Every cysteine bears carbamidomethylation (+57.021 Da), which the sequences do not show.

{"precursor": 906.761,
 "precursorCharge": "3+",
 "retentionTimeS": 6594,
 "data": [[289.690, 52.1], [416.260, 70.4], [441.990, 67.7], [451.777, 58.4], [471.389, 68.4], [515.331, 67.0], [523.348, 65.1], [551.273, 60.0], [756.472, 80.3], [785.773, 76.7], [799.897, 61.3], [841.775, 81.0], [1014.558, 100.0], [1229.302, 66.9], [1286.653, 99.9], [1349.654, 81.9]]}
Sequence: YGM[Oxidation]QLAGYQNQVGMM[Oxidation]EEQLVQLR (35%); else YGM[Oxidation]QLAGYQNQVGM[Oxidation]MEEQLVQLR (20%)
Same sequence; the site is what is uncertain.
Interpreted peaks (top candidate):
ion	m/z
y3+	416.260
y4+	515.331
y6+	756.472
y8+	1014.558
y11+	1349.654

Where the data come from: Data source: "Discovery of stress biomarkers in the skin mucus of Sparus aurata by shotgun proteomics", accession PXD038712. This one is from Sparus aurata. The sample: material: skin mucus; treatment: hypoxia. Cleaved with trypsin. The peptides were measured on Q Exactive.